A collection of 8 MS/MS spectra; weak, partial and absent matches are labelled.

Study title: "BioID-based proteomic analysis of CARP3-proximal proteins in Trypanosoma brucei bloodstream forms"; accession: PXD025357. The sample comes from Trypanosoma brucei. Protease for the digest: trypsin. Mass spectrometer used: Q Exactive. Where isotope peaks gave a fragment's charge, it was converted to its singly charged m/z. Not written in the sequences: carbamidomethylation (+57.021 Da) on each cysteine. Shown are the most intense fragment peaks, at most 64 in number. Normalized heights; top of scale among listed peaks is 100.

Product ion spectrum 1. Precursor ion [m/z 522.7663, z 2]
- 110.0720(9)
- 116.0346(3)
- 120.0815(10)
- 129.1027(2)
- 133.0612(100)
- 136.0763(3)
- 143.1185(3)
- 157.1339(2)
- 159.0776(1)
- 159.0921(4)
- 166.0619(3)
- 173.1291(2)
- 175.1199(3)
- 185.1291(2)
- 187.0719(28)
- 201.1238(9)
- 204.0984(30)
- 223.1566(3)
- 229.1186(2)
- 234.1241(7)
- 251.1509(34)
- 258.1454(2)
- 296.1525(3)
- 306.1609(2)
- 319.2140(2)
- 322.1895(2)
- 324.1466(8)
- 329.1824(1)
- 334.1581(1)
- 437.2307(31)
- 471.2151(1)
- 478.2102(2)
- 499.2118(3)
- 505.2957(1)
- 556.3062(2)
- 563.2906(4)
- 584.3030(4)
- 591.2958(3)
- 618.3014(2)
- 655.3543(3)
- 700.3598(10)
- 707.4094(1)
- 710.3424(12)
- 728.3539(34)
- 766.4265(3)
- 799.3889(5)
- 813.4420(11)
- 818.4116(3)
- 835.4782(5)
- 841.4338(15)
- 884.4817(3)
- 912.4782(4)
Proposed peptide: LHWFSGIAN
Match confidence: secure
PTMs: none
Formula: C50H69N13O12
Precursor error: -0.8 ppm
Fragment ions:
110.0720	imm H
116.0346	y1-17
120.0815	imm F
133.0612	y1
157.1339	int IA-28
159.0921	imm W
185.1291	int IA
187.0719	y2-17
204.0984	y2
223.1566	a2
251.1509	b2
258.1454	int SGI
296.1525	int HW-28
306.1609	int WF-28
324.1466	int HW
329.1824	int SGIA
334.1581	int WF
437.2307	b3
471.2151	int HWF
478.2102	int WFSG
556.3062	a4
584.3030	b4
700.3598	a6
710.3424	b6-18
728.3539	b6
813.4420	a7
841.4338	b7
884.4817	a8
912.4782	b8

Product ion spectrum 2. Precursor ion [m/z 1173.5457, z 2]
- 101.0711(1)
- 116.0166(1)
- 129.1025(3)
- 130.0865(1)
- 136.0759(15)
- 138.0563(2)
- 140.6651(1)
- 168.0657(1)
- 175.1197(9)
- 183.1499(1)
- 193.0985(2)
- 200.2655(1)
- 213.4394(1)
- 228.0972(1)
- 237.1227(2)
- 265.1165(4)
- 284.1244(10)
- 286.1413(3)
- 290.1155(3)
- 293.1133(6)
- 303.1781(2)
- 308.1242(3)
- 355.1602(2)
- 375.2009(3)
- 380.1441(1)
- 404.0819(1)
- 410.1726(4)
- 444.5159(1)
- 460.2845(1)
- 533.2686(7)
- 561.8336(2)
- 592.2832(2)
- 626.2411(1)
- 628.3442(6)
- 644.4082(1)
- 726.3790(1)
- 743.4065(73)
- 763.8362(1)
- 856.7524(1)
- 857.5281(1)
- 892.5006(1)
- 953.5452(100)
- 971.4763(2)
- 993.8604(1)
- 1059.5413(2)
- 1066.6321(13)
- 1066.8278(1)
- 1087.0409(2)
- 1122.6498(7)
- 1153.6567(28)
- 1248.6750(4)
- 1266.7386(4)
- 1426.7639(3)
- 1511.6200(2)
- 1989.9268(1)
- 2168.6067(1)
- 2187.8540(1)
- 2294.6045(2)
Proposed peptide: YTYESDCCLSLPIPLGTAER as its M+1 isotope
Match confidence: secure
PTMs: only the fixed ones
Formula: C101H157N25O35S2
Fragment ions:
136.0759	imm Y
175.1197	y1
237.1227	a2
265.1165	b2
293.1133	int YE
375.2009	y3
380.1441	int YES
410.1726	b3-18
533.2686	y5
626.2411	b5-18
628.3442	y6-18
726.3790	y7-17
743.4065	y7
953.5452	y9
1066.6321	y10
1153.6567	y11
1266.7386	y12
1426.7639	y13

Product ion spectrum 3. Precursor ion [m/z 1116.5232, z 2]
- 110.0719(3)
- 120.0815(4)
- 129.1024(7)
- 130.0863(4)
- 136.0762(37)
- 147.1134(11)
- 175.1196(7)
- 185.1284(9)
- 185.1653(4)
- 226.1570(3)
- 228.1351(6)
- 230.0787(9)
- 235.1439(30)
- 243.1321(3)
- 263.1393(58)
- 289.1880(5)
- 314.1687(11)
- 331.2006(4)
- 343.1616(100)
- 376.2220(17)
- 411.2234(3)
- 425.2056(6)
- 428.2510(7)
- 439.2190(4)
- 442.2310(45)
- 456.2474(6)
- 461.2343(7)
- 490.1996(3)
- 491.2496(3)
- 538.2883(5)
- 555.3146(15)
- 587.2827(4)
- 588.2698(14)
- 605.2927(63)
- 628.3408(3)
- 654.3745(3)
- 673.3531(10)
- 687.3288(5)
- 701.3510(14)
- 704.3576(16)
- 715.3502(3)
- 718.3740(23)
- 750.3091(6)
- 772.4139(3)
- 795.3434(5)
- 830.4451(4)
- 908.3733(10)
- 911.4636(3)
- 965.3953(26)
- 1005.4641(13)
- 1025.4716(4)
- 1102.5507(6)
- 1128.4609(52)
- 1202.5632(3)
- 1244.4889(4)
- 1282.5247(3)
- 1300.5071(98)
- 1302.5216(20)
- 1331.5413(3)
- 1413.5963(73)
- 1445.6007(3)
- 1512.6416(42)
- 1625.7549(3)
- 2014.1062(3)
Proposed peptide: YVINDIVIGDYGGTCEGDAAK as its M+2 isotope
Match confidence: secure
PTMs: only the fixed ones
Formula: C96H148N24O35S
Fragment ions:
129.1024	y1-18
130.0863	y1-17
136.0762	imm Y
147.1134	y1
228.1351	int IN
230.0787	int ND
235.1439	a2
263.1393	b2
289.1880	y3
343.1616	int IND
376.2220	b3
442.2310	int VIND
456.2474	int INDI
461.2343	y5
587.2827	b5-18
588.2698	b5-17
605.2927	b5
701.3510	b6-17
718.3740	b6
750.3091	y7
908.3733	y9
965.3953	y10
1025.4716	y20-17(2+)
1128.4609	y11
1300.5071	y13
1413.5963	y14
1512.6416	y15
1625.7549	y16

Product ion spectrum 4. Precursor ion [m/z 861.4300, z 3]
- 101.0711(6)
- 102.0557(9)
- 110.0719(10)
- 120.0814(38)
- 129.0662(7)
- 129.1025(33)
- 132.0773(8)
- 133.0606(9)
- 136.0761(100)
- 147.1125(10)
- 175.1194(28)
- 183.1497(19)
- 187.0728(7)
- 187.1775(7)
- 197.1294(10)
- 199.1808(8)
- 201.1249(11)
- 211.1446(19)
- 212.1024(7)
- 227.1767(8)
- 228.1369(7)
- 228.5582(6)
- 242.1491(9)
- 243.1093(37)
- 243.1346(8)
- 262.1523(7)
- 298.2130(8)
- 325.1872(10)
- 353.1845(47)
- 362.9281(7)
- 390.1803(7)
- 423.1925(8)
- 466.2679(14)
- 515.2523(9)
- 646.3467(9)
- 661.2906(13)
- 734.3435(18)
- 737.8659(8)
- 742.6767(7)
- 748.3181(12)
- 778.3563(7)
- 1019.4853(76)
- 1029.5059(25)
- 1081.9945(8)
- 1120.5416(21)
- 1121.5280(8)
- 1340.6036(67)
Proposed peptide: NQFDGVSPLAVLGYTGDLDTEIEK as its M+1 isotope
Match confidence: probable
PTMs: none
Formula: C114H177N27O41
Fragment ions:
101.0711	imm Q
102.0557	imm E
120.0814	imm F
129.1025	y1-18
136.0761	imm Y
147.1125	y1
183.1497	int PL-28
211.1446	int PL
243.1093	b2
243.1346	int EI
390.1803	b3
661.2906	b6
734.3435	y6
748.3181	b7
1019.4853	y9
1029.5059	b10
1120.5416	y10
1340.6036	y12

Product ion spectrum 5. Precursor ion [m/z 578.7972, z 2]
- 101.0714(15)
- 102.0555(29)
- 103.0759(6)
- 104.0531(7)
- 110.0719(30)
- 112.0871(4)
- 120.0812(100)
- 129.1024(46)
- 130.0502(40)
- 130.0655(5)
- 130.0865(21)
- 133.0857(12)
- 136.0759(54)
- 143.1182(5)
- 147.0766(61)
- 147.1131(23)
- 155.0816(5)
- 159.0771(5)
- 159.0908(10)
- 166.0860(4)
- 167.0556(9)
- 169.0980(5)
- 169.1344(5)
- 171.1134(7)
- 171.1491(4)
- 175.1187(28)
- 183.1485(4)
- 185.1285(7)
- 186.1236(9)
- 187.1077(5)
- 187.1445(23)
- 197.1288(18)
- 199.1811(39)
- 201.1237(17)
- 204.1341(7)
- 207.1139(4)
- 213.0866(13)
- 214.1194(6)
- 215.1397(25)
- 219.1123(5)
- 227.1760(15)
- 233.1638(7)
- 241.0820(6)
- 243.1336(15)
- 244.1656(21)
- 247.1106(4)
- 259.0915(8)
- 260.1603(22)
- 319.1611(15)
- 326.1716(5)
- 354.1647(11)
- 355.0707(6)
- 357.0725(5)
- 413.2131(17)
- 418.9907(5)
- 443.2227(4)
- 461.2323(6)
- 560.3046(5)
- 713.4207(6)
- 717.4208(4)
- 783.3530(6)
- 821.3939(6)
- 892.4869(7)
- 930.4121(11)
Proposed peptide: ILFFDTTN(+0.98)GK
Match confidence: favoured
Fragment ions:
120.0812	imm F
129.1024	y1-18
130.0865	y1-17
147.1131	y1
186.1236	y2-18
187.1077	y2-17
199.1811	a2
204.1341	y2
227.1760	b2
319.1611	y3
783.3530	y7
930.4121	y8

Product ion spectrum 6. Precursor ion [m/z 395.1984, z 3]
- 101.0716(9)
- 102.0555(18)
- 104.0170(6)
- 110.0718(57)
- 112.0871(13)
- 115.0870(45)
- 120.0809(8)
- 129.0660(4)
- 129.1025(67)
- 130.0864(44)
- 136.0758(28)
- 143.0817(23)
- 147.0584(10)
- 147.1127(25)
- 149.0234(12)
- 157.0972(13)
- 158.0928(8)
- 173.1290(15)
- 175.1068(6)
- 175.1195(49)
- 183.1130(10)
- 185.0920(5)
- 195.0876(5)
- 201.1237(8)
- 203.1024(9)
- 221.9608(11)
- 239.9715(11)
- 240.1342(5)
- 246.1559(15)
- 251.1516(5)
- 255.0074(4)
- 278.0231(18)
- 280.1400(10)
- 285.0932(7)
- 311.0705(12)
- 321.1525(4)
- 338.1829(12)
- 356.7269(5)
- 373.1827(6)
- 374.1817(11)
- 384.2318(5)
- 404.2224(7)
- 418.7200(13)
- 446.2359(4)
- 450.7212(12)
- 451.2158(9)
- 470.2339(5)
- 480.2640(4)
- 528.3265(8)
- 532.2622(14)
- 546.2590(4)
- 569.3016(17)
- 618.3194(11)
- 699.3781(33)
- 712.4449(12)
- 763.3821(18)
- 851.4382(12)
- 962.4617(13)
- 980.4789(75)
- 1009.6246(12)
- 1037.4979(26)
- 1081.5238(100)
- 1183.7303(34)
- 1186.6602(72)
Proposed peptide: TTEREEVYR as its M+1 isotope
Match confidence: probable
PTMs: none
Formula: C49H79N15O19
Fragment ions:
102.0555	imm E
112.0871	imm R-17
136.0758	imm Y
158.0928	y1-17
175.1068	a2
175.1195	y1
185.0920	b2-18
203.1024	b2
321.1525	y2-17
338.1829	y2
470.2339	b4-18
532.2622	y8-18(2+)
851.4382	y6
962.4617	y7-18
980.4789	y7
1081.5238	y8

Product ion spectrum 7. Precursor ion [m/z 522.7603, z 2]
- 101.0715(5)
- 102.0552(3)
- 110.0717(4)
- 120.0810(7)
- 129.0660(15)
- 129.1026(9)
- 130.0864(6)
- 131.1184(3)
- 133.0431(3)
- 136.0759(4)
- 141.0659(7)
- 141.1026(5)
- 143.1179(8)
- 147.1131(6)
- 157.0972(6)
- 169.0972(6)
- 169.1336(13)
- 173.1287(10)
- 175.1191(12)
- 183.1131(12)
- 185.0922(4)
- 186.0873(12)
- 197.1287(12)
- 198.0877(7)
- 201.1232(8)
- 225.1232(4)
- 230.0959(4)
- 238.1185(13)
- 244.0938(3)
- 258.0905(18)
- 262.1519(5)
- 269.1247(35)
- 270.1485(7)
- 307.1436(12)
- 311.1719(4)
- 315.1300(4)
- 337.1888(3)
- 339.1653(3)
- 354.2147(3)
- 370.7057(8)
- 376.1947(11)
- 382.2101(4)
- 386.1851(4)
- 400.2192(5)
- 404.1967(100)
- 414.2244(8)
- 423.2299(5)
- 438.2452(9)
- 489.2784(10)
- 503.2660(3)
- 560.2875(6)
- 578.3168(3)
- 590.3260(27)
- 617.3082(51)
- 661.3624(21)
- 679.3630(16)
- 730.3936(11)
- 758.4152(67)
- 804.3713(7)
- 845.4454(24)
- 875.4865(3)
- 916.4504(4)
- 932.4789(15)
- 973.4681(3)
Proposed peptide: AGGT(+27.99)IGGVPCK
Match confidence: probable
PTMs: formylation on T4
Formula: C43H73N13O15S
Precursor error: -0.9 ppm
Fragment ions:
101.0715	a2
129.0660	b2
129.1026	y1-18
130.0864	y1-17
133.0431	imm C(cam)
147.1131	y1
186.0873	b3
244.0938	int GGT(+27.99)
307.1436	y2
311.1719	int GGVP
315.1300	b4
386.1851	y3-18
404.1967	y3
503.2660	y4
560.2875	y5
617.3082	y6
730.3936	y7
916.4504	y9

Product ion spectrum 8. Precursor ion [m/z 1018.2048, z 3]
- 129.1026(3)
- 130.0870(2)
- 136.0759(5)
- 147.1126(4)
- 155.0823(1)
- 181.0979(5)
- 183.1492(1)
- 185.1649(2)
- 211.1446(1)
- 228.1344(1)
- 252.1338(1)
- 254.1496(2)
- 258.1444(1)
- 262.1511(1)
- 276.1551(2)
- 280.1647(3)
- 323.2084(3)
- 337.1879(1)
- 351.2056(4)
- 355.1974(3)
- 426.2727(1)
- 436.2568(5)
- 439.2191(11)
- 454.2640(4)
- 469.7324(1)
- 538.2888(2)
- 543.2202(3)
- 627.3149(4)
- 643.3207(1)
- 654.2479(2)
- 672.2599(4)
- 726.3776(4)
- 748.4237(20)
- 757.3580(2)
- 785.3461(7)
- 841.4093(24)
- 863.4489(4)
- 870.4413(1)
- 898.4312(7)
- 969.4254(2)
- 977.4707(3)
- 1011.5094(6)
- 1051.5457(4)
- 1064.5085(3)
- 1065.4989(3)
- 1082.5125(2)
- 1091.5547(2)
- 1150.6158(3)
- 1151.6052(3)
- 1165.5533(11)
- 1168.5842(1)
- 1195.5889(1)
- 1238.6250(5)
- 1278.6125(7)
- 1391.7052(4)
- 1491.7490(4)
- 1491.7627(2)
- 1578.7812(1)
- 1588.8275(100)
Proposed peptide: GVPTVPWSGDEILLPPGVFEVDPLVYEK
Match confidence: probable
PTMs: none
Formula: C145H218N30O42
Precursor error: +2.6 ppm
Fragment ions:
129.1026	a2
130.0870	y1-17
136.0759	imm Y
147.1126	y1
155.0823	int PG
183.1492	int LP-28
211.1446	int LP
252.1338	int PPG
254.1496	b3
258.1444	y2-18
276.1551	y2
337.1879	b4-18
355.1974	b4
426.2727	a5
436.2568	b5-18
439.2191	y3
454.2640	b5
538.2888	y4
543.2202	int PWSGD
627.3149	int PPGVFE
672.2599	int PWSGDE
748.4237	y6
863.4489	y7
1091.5547	y9
1391.7052	y25-17(2+)
1491.7627	y13
1588.8275	y14